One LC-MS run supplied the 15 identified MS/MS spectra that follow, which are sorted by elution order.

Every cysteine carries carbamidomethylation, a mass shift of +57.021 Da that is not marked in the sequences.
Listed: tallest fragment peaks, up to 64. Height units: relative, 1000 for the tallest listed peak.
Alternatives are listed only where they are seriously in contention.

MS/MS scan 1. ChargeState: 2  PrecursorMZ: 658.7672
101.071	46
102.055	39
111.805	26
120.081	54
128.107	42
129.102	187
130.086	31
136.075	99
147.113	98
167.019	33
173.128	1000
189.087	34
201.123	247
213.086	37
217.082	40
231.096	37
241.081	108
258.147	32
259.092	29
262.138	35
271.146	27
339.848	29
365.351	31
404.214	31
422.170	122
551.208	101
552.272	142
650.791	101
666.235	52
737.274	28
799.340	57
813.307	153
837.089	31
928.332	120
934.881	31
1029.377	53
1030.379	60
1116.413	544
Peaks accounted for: 147.11 is y1 +K, 262.14 is y2 +D, 422.17 is y3 +C, 551.21 is y4 +E, 666.24 is y5 +D, 813.31 is y6 +F, 928.33 is y7 +D, 1029.38 is y8 +T, 1116.41 is y9 +S, 201.12 is b2 +TV, 129.10 is y1-H2O, 130.09 is y1-NH3, 173.13 is a2, 189.09 is internal-ST, 217.08 is internal-TD, 102.06 is E immonium, 120.08 is F immonium, 1030.38 is y8 isotope
Possible identities:
1. TVSTDFDECDK: 99%
Elemental formula: C53H81N13O24S
Theoretical neutral mass: 1315.5238 Da
Mass error: -3.0 ppm
From protein: Carbamoyl-phosphate synthase [ammonia], mitochondrial (CPS1, P31327)
Position in protein: 1019-1029
Protein's organism: Homo sapiens
Stretches of unproven order: T1-V2

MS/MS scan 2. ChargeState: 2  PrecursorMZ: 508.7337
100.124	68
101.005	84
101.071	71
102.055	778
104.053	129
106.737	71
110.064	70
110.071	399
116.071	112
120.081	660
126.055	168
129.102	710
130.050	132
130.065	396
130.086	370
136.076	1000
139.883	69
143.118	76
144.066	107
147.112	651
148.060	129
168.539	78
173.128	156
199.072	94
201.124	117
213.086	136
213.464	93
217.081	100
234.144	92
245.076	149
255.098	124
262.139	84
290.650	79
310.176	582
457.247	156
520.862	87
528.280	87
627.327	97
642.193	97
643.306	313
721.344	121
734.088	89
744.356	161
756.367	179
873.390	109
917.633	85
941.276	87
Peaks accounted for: 147.11 is y1 +K, 310.18 is y2 +Y, 457.25 is y3 +F, 528.28 is y4 +A, 643.31 is y5 +D, 744.36 is y6 +T, 873.39 is y7 +E, 144.07 is b1 +(+42.01)-T, 129.10 is y1-H2O, 130.09 is y1-NH3, 255.10 is b2-H2O, 116.07 is a1, 199.07 is internal-TD-H2O, 217.08 is internal-TD, 102.06 is E immonium, 120.08 is F immonium, 136.08 is Y immonium
Possible identities:
1. (+42.01)-TETDAFYK: 99%
Elemental formula: C46H65N9O17
Theoretical neutral mass: 1015.4498 Da
Mass error: +3.0 ppm
From protein: Caspase-6 (CASP6, P55212)
Position in protein: 20-27
Protein's organism: Homo sapiens
Stretches of unproven order: none

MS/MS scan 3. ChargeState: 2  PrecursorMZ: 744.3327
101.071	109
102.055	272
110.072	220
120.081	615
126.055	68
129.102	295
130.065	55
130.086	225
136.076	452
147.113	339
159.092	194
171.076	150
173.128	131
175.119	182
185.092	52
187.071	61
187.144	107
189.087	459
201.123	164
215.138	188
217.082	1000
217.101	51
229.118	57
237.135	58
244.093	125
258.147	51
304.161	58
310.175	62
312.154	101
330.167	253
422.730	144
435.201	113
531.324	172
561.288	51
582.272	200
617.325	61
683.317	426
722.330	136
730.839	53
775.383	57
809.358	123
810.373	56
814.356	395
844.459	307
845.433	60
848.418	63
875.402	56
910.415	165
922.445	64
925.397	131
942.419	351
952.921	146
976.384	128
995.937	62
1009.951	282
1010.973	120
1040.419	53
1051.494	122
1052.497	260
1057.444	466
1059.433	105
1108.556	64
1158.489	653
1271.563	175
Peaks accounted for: 175.12 is y1 +R, 304.16 is y2 +E, 435.20 is y3 +M, 582.27 is y4 +F, 683.32 is y5 +T, 814.36 is y6 +M, 942.42 is y7 +Q, 1057.44 is y8 +D, 1158.49 is y9 +T, 1271.56 is y10 +L, 217.08 is b2 +SE, 330.17 is b3 +L, 925.40 is y7-NH3, 1040.42 is y8-NH3, 312.15 is b3-H2O, 189.09 is a2, 187.14 is internal-LT-CO, 215.14 is internal-LT, 244.09 is internal-DQ, 101.07 is Q immonium, 102.06 is E immonium, 120.08 is F immonium
Possible identities:
1. SELTDQMTFMER: 99%
Elemental formula: C61H98N16O23S2
Theoretical neutral mass: 1486.6432 Da
Mass error: +5.1 ppm
From protein: UDP-glucuronosyltransferase 2B7 (UGT2B7, P16662)
Position in protein: 199-210
Protein's organism: Homo sapiens
Stretches of unproven order: S1-E2

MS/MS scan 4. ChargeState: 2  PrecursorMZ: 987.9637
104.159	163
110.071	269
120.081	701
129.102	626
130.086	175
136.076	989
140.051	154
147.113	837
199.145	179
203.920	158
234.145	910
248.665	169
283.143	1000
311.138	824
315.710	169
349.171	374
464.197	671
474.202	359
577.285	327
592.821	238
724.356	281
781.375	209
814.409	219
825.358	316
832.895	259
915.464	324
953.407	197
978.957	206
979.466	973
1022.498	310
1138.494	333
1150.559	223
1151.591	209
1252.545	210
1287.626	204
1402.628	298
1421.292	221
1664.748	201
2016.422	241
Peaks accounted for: 147.11 is y1 +K, 234.15 is y2 +S, 349.17 is y3 +D, 464.20 is y4 +D, 577.29 is y5 +L, 724.36 is y6 +F, 1022.50 is y9 +GQL, 1150.56 is y10 +Q, 1287.63 is y11 +H, 832.90 is y14++ +YVD, 311.14 is b2 +FY, 474.20 is b3 +Y, 825.36 is b6 +VDH, 953.41 is b7 +Q, 1138.49 is b9 +GQ, 129.10 is y1-H2O, 130.09 is y1-NH3, 283.14 is a2, 978.96 is parent-H2O++, 979.47 is parent-NH3++, 110.07 is H immonium, 120.08 is F immonium, 136.08 is Y immonium
Possible identities:
1. FYYVDHQGQLFLDDSK: 99%
Elemental formula: C92H127N21O28
Theoretical neutral mass: 1973.9159 Da
Mass error: -1.6 ppm
From protein: UPF0598 protein C8orf82 (C8orf82, Q6P1X6)
Position in protein: 44-59
Protein's organism: Homo sapiens
Stretches of unproven order: F1-Y2, V4-D5, G8-Q9

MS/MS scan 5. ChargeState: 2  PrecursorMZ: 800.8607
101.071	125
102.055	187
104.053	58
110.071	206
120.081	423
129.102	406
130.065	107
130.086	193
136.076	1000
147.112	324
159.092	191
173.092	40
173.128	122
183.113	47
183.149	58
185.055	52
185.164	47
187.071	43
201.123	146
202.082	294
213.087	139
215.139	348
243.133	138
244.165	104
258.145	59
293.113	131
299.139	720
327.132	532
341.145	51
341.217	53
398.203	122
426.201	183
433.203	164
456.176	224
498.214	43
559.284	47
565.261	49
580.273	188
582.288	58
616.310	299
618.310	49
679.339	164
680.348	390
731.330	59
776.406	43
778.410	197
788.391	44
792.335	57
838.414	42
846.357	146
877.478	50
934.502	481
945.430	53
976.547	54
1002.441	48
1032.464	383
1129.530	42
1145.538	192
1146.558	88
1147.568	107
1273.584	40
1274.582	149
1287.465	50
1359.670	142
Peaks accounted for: 147.11 is y1 +K, 559.28 is y4 +PWE, 616.31 is y5 +G, 731.33 is y6 +D, 846.36 is y7 +D, 945.43 is y8 +V, 1032.46 is y9 +S, 1145.54 is y10 +I, 1274.58 is y11 +E, 327.13 is b2 +YY, 456.18 is b3 +E, 129.10 is y1-H2O, 130.09 is y1-NH3, 258.15 is y2-H2O, 299.14 is a2, 792.34 is parent-NH3++, 173.13 is internal-IS-CO, 183.11 is internal-IS-H2O, 201.12 is internal-IS, 215.14 is internal-EI-CO, 243.13 is internal-EI, 293.11 is internal-YE, 102.06 is E immonium, 136.08 is Y immonium, 159.09 is W immonium
Possible identities:
1. YYEISVDDGPWEK: 99%
Elemental formula: C74H101N15O25
Theoretical neutral mass: 1599.7093 Da
Mass error: -1.5 ppm
From protein: NAD kinase 2, mitochondrial (NADK2, Q4G0N4)
Position in protein: 290-302
Protein's organism: Homo sapiens
Stretches of unproven order: P10-E12

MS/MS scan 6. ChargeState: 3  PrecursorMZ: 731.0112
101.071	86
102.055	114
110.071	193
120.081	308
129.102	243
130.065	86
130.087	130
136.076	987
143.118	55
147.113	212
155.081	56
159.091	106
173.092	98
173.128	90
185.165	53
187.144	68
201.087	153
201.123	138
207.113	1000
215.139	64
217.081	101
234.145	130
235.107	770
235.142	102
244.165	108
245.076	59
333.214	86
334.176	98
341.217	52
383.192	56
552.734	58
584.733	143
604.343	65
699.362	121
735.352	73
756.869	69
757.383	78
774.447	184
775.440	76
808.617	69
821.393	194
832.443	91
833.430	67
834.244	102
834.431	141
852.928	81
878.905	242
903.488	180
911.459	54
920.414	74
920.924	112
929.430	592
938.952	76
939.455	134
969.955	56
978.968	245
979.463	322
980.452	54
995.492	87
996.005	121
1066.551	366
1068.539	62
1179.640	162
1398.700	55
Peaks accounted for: 147.11 is y1 +K, 234.15 is y2 +S, 333.21 is y3 +V, 604.34 is y5 +RD, 774.45 is y7 +GI, 903.49 is y8 +E, 1066.55 is y9 +Y, 1179.64 is y10 +I, 699.36 is y12++ +SM, 756.87 is y13++ +D, 821.39 is y14++ +E, 878.91 is y15++ +D, 929.43 is y16++ +T, 978.97 is y17++ +V, 235.11 is b2 +AY, 334.18 is b3 +V, 129.10 is y1-H2O, 130.09 is y1-NH3, 969.96 is y17-H2O++, 207.11 is a2, 173.13 is internal-VT-CO, 201.12 is internal-VT, 217.08 is internal-TD, 245.08 is internal-DE, 102.06 is E immonium, 136.08 is Y immonium, 979.46 is y17++ isotope
Possible identities:
1. AYVTDEDSMIYEGIRDVSK: 99%
Elemental formula: C94H147N23O35S
Theoretical neutral mass: 2190.0151 Da
Mass error: -1.5 ppm
From protein: Serine hydrolase BPHL (BPHL, Q86WA6)
Position in protein: 166-184
Protein's organism: Homo sapiens
Stretches of unproven order: A1-Y2, S8-M9, G13-I14, R15-D16

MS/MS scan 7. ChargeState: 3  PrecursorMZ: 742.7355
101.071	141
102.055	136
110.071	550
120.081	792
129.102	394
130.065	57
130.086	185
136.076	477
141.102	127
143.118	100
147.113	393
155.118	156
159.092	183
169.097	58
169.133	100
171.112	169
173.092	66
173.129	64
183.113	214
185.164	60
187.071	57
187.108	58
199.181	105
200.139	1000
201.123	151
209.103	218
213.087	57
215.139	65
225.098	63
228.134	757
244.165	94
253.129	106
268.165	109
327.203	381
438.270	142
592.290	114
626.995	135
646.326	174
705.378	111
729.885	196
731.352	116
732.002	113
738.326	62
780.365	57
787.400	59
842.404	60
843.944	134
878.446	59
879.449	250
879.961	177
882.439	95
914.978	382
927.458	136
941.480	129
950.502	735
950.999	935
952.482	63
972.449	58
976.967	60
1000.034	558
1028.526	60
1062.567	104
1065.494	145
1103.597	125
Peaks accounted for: 147.11 is y1 +K, 592.29 is y5, 705.38 is y6 +L, 729.89 is y12++, 787.40 is y13++ +D, 843.94 is y14++ +I, 914.98 is y16++ +AA, 950.50 is y17++ +A, 1000.03 is y18++ +V, 228.13 is b2 +NL, 327.20 is b3 +V, 129.10 is y1-H2O, 130.09 is y1-NH3, 173.09 is y3-H2O++, 941.48 is y17-H2O++, 200.14 is a2, 143.12 is internal-VA-CO, 171.11 is internal-VA, 187.07 is internal-DA, 215.14 is internal-LT, 101.07 is Q immonium, 102.06 is E immonium, 110.07 is H immonium, 120.08 is F immonium, 951.00 is y17++ isotope
Possible identities:
1. NLVAAAIDARIFHELTQTDK: 99%
Elemental formula: C98H160N28O31
Theoretical neutral mass: 2225.1804 Da
Mass error: +1.9 ppm
From protein: C-1-tetrahydrofolate synthase, cytoplasmic (MTHFD1, P11586)
Position in protein: 454-473
Protein's organism: Homo sapiens
Stretches of unproven order: N1-L2, A9-E14, T16-D19

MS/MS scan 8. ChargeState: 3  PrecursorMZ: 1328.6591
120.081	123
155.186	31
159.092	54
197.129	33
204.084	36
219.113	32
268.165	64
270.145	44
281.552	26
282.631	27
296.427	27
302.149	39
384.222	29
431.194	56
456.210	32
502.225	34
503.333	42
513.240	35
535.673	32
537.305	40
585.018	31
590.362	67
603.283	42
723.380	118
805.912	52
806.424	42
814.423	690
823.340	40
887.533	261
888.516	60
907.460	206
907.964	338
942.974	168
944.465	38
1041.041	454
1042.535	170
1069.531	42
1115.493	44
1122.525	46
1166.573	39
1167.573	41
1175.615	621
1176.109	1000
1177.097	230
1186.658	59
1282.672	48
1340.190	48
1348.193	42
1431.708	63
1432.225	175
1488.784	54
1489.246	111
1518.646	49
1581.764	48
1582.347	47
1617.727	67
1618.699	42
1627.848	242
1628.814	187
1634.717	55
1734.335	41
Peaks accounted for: 503.33 is y4, 590.36 is y5 +S, 887.53 is y8 +PSL, 1186.66 is y11 +GQN, 1627.85 is y15, 814.42 is y15++, 907.46 is y16++ +W, 942.97 is y17++ +A, 1041.04 is y19++ +PV, 1175.62 is y22++ +PAT, 1431.71 is y27++, 219.11 is b2 +FA, 823.34 is b8, 1122.53 is b10 +WL, 1634.72 is b15, 805.91 is y15-NH3++, 302.15 is b3-H2O, 431.19 is b4-H2O, 502.23 is b5-H2O, 603.28 is b6-H2O, 1518.65 is b14-NH3, 1617.73 is b15-NH3, 197.13 is internal-VP, 268.17 is internal-VPA, 270.15 is internal-PAT, 537.31 is internal-PATPVA, 120.08 is F immonium, 159.09 is W immonium, 907.96 is y16++ isotope, 1176.11 is y22++ isotope
Possible identities:
1. FATEATSDWLNANNVPATPVAWPSQEGQNPSLSSIRK: 90%
Elemental formula: C175H267N49O58
Theoretical neutral mass: 3982.9450 Da
Mass error: +2.6 ppm
From protein: Carbamoyl-phosphate synthase [ammonia], mitochondrial (CPS1, P31327)
Position in protein: 1389-1425
Protein's organism: Homo sapiens
Stretches of unproven order: F1-A2, T3-D8, W9-L10, N11-V15, P16-T18, P19-V20, P23-E26, G27-N29, P30-L32, S34-K37

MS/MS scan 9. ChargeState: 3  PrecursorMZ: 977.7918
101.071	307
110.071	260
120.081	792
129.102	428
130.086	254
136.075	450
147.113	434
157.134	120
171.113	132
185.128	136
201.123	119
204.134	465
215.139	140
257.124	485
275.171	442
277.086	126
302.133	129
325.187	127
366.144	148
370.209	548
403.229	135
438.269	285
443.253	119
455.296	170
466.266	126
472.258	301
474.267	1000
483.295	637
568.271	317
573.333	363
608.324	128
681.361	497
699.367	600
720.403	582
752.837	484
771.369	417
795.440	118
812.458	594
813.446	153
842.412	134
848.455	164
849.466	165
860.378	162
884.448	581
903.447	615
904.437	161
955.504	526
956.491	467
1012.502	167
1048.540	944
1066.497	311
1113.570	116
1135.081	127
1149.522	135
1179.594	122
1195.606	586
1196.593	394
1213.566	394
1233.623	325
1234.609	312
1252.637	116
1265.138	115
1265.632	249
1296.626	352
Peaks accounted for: 147.11 is y1 +K, 204.13 is y2 +G, 275.17 is y3 +A, 403.23 is y4 +Q, 474.27 is y5 +A, 573.33 is y6 +V, 720.40 is y7 +F, 848.46 is y8 +Q, 1048.54 is y10 +AE, 1195.61 is y11 +F, 171.11 is b2 +LG, 608.32 is b7, 771.37 is b8 +Y, 884.45 is b9 +I, 955.50 is b10 +A, 1113.57 is b12 +GT, 752.84 is b15++ +M(+15.99)ED, 129.10 is y1-H2O, 130.09 is y1-NH3, 257.12 is internal-QAG, 277.09 is internal-M(+15.99)E, 370.21 is internal-VAQA, 101.07 is Q immonium, 110.07 is H immonium, 120.08 is F immonium, 136.08 is Y immonium, 849.47 is y8 isotope
Possible identities:
1. LGAASAHYIAGTM(+15.99)EDMTFAEQFVAQAGK: 85%
2. LGAASAHYIAGTMEDM(+15.99)TFAEQFVAQAGK: 10%
The doubt is over which residue is modified.
Elemental formula: C128H195N33O42S2
Theoretical neutral mass: 2930.3579 Da
Mass error: -1.5 ppm
From protein: 11-beta-hydroxysteroid dehydrogenase 1 (HSD11B1, P28845)
Position in protein: 81-108
Protein's organism: Homo sapiens
Stretches of unproven order: L1-G2, A3-H7, G11-T12, M13-D15, M16-T17, A19-E20
Another precursor seems to contribute: ALEDLAMFRSVPTSTVFYPSDGVATEK [z=3] - 185.13 is b2, 903.45 is y9, 1066.50 is y10, 1213.57 is y11, 1233.62 is b11

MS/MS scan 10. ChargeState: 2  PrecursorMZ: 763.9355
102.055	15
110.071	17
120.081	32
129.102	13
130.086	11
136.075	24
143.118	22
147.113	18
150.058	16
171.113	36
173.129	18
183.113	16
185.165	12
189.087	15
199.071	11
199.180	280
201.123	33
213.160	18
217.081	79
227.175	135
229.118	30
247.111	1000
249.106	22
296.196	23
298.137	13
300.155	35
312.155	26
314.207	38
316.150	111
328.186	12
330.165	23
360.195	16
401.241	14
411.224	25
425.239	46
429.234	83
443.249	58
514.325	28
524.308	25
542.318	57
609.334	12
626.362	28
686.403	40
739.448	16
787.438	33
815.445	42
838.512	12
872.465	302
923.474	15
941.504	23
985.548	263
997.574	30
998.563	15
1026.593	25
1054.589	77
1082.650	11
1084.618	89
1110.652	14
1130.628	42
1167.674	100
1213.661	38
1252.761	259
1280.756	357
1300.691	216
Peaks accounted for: 150.06 is y1 +M, 247.11 is y2 +P, 360.20 is y3 +I, 686.40 is y6 +RLG, 815.45 is y7 +E, 872.47 is y8 +G, 985.55 is y9 +I, 1084.62 is y10 +V, 1213.66 is y11 +E, 1300.69 is y12 +S, 227.18 is b2 +LI, 314.21 is b3 +S, 443.25 is b4 +E, 542.32 is b5 +V, 997.57 is b9, 1110.65 is b10 +L, 1167.67 is b11 +G, 1280.76 is b12 +I, 296.20 is b3-H2O, 425.24 is b4-H2O, 524.31 is b5-H2O, 199.18 is a2, 514.33 is a5, 1082.65 is a10, 1252.76 is a12, 143.12 is internal-IG-CO, 171.11 is internal-IG, 173.13 is internal-IS-CO, 183.11 is internal-IS-H2O, 185.17 is internal-VI-CO, 189.09 is internal-SE-CO, 199.07 is internal-SE-H2O, 201.12 is internal-IS, 213.16 is internal-VI, 217.08 is internal-SE, 229.12 is internal-EV, 298.14 is internal-SEV-H2O, 300.16 is internal-IGE, 312.16 is internal-ISE-H2O, 316.15 is internal-SEV, 330.17 is internal-ISE, 429.23 is internal-ISEV, 102.06 is E immonium
Possible identities:
1. LISEVIGERLGIPM: 99%
Elemental formula: C68H119N17O20S
Theoretical neutral mass: 1525.8538 Da
Mass error: +1.7 ppm
From protein: Glycerol-3-phosphate dehydrogenase [NAD(+)], cytoplasmic (GPD1, P21695)
Position in protein: 131-144
Protein's organism: Homo sapiens
Stretches of unproven order: none

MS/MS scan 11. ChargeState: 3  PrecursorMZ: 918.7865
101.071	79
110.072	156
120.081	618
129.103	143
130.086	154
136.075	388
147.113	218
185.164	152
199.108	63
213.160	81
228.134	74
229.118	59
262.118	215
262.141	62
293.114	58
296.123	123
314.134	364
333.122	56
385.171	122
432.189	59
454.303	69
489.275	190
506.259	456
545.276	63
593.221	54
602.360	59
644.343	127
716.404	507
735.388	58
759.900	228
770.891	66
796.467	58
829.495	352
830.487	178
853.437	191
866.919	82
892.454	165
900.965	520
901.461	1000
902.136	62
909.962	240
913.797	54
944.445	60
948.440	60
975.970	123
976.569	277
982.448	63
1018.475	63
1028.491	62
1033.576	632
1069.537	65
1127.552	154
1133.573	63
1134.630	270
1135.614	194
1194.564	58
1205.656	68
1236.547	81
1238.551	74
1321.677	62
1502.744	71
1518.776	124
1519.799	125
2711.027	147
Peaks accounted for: 489.28 is y4, 602.36 is y5 +I, 716.40 is y6 +N, 829.50 is y7 +I, 976.57 is y8 +F, 1033.58 is y9 +G, 1134.63 is y10 +T, 1205.66 is y11 +A, 1518.78 is y14 +PTD, 759.90 is y14++, 213.16 is b2 +LV, 545.28 is b5 +SMN, 644.34 is b6 +V, 944.45 is b9 +QGD, 1236.55 is b11 +YE, 185.16 is a2, 296.12 is internal-PTD-H2O, 314.13 is internal-PTD, 333.12 is internal-SMN, 385.17 is internal-PTDA, 432.19 is internal-VSMN, 101.07 is Q immonium, 120.08 is F immonium, 136.08 is Y immonium
Possible identities:
1. LVSMNVQGDYEPTDATGFININSLR: 99%
Elemental formula: C119H188N32O41S
Theoretical neutral mass: 2753.3330 Da
Mass error: +1.7 ppm
From protein: Argininosuccinate synthase (ASS1, P00966)
Position in protein: 374-398
Protein's organism: Homo sapiens
Stretches of unproven order: L1-V2, S3-N5, Q7-D9, Y10-E11, P12-D14, N22-R25

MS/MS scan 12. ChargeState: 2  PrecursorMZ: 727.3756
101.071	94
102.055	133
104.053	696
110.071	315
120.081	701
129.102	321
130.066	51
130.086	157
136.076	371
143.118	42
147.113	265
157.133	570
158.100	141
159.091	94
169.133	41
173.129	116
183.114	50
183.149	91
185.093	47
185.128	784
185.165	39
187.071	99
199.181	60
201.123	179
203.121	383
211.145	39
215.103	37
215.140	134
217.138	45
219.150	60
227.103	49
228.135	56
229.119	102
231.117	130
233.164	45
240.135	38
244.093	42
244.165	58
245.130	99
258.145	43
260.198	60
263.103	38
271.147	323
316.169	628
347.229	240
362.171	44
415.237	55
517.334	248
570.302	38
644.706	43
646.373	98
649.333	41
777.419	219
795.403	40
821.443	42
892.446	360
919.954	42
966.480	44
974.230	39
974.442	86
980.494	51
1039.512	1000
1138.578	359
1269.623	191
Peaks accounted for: 147.11 is y1 +K, 260.20 is y2 +L, 347.23 is y3 +S, 517.33 is y5 +GL, 646.37 is y6 +E, 777.42 is y7 +M, 892.45 is y8 +D, 1039.51 is y9 +F, 1138.58 is y10 +V, 1269.62 is y11 +M, 185.13 is b2 +AL, 316.17 is b3 +M, 415.24 is b4 +V, 129.10 is y1-H2O, 130.09 is y1-NH3, 157.13 is a2, 173.13 is internal-LS-CO, 183.11 is internal-LS-H2O, 187.07 is internal-EG, 201.12 is internal-LS, 203.12 is internal-MV-CO, 217.14 is internal-LM-CO, 231.12 is internal-MV, 240.14 is internal-GLS-H2O, 245.13 is internal-LM, 258.15 is internal-GLS, 263.10 is internal-FD, 362.17 is internal-VFD, 102.06 is E immonium, 104.05 is M immonium, 120.08 is F immonium
Possible identities:
1. ALMVFDMEGLSLK: 99%
Elemental formula: C65H108N14O19S2
Theoretical neutral mass: 1452.7357 Da
Mass error: +0.7 ppm
From protein: SEC14-like protein 4 (SEC14L4, Q9UDX3)
Position in protein: 149-161
Protein's organism: Homo sapiens
Stretches of unproven order: A1-L2, G9-L10

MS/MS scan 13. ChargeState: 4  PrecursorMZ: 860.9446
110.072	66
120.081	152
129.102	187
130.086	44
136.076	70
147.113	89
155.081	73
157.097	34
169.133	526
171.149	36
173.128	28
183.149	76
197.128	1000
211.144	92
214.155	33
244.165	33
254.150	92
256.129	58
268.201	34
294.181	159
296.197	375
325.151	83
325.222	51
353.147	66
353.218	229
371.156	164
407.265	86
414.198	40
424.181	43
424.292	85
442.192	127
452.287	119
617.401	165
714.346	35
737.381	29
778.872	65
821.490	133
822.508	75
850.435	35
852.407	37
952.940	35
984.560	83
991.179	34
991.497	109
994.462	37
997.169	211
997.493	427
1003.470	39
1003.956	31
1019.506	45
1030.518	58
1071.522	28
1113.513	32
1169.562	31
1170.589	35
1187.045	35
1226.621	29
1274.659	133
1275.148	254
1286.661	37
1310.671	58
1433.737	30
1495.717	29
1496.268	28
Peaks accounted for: 147.11 is y1 +K, 294.18 is y2 +F, 407.27 is y3 +I, 617.40 is y5 +PI, 821.49 is y7 +GF, 984.56 is y8 +Y, 1286.66 is y11 +SNT, 1433.74 is y12 +F, 850.44 is y14++ +HE, 1274.66 is y22++, 997.17 is y27+++, 157.10 is b2 +GV, 254.15 is b3 +P, 353.22 is b4 +V, 452.29 is b5 +V, 130.09 is y1-NH3, 129.10 is a2, 325.22 is a4, 424.29 is a5, 256.13 is internal-PGT, 296.20 is internal-VPV, 371.16 is internal-PGTD, 442.19 is internal-PGTDA, 110.07 is H immonium, 120.08 is F immonium, 136.08 is Y immonium
Possible identities:
1. GVPVVPGTDAPITSLHEAHEFSNTYGFPIIFK: 90%
Elemental formula: C161H238N38O46
Theoretical neutral mass: 3439.7452 Da
Mass error: +1.2 ppm
From protein: Pyruvate carboxylase, mitochondrial (PC, P11498)
Position in protein: 163-194
Protein's organism: Homo sapiens
Stretches of unproven order: G1-V2, P6-A10, P11-A18, H19-E20, S22-T24, G26-F27, P28-I29

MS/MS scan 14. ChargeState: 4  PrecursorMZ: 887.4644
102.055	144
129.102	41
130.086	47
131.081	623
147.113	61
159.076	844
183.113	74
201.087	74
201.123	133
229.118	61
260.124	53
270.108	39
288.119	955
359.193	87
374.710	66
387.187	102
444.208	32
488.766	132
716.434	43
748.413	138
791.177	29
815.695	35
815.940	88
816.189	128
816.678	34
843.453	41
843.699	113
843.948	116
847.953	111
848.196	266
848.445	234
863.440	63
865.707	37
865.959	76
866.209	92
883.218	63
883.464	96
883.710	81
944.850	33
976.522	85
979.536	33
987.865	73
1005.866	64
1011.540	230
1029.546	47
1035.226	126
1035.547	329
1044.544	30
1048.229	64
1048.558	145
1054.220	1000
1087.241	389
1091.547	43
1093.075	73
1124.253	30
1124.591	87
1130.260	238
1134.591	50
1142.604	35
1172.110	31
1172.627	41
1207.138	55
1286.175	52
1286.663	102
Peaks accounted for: 147.11 is y1 +K, 748.41 is y6, 374.71 is y6++, 863.44 is y7 +D, 976.52 is y8 +L, 488.77 is y8++, 1091.55 is y9 +D, 944.85 is y24+++, 987.87 is y25+++ +E, 1011.54 is y26+++ +A, 1035.23 is y27+++ +A, 1054.22 is y28+++ +G, 1087.24 is y29+++ +V, 1130.26 is y30+++ +E, 847.95 is y30++++, 865.71 is y31++++ +A, 159.08 is b2 +SA, 288.12 is b3 +E, 387.19 is b4 +V, 444.21 is b5 +G, 1172.11 is b22++, 1286.18 is b24++ +ID, 129.10 is y1-H2O, 130.09 is y1-NH3, 270.11 is b3-H2O, 131.08 is a2, 260.12 is a3, 359.19 is a4, 183.11 is internal-TV-H2O, 201.09 is internal-AE, 201.12 is internal-TV, 229.12 is internal-EV, 102.06 is E immonium, 848.20 is y30++++ isotope, 848.45 is y30++++ 2nd isotope, 865.96 is y31++++ isotope, 866.21 is y31++++ 2nd isotope
Possible identities:
1. SAEVGAAETTLTELRRTVQSLEIDLDSMRNLK: 90%
Elemental formula: C148H256N44O54S
Theoretical neutral mass: 3545.8359 Da
Mass error: -2.1 ppm
From protein: Keratin, type I cytoskeletal 18 (KRT18, P05783)
Position in protein: 286-317
Protein's organism: Homo sapiens
Stretches of unproven order: T9-E22, S27-L31

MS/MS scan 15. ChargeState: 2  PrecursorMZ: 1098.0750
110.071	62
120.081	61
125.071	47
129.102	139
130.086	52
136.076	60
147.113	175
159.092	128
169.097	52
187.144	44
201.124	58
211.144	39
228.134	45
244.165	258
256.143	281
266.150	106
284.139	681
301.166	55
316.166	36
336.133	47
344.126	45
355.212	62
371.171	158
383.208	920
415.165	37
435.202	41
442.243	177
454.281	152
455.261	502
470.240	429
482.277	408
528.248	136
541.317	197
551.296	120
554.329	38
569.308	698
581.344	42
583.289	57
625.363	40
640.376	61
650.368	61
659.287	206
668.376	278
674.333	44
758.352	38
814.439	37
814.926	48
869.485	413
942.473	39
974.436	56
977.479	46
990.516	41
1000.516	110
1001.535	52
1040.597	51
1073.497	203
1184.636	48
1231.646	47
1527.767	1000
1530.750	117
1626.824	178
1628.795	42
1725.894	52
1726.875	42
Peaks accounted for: 147.11 is y1 +K, 244.17 is y2 +P, 455.26 is y4 +PN, 554.33 is y5 +V, 625.36 is y6 +A, 869.49 is y8 +PF, 1000.52 is y9 +M, 1184.64 is y11 +AL, 1527.77 is y14 +PMD, 1626.82 is y15 +V, 1725.89 is y16 +V, 470.24 is b4, 569.31 is b5 +V, 668.38 is b6 +V, 129.10 is y1-H2O, 130.09 is y1-NH3, 169.10 is b2-H2O, 266.15 is b3-H2O, 551.30 is b5-H2O, 650.37 is b6-H2O, 442.24 is a4, 640.38 is a6, 256.14 is internal-PW-CO, 284.14 is internal-PW, 316.17 is internal-ALM, 344.13 is internal-PMD, 371.17 is internal-SPW, 383.21 is internal-PWV, 415.17 is internal-PMDA, 482.28 is internal-PWVV, 528.25 is internal-PMDAL, 659.29 is internal-PMDALM, 120.08 is F immonium, 159.09 is W immonium
Possible identities:
1. VSPWVVPMDALMPFAVPNPK: 99%
Elemental formula: C104H159N23O25S2
Theoretical neutral mass: 2194.1319 Da
Mass error: +1.6 ppm
From protein: Fumarylacetoacetase (FAH, P16930)
Position in protein: 259-278
Protein's organism: Homo sapiens
Stretches of unproven order: V1-W4, P7-D9, A10-L11, P13-F14, P17-N18

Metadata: The sample was taken from Homo sapiens. Experimental condition: method: Q Exactive, LC-MS/MS. The experiment used HCD for fragmentation.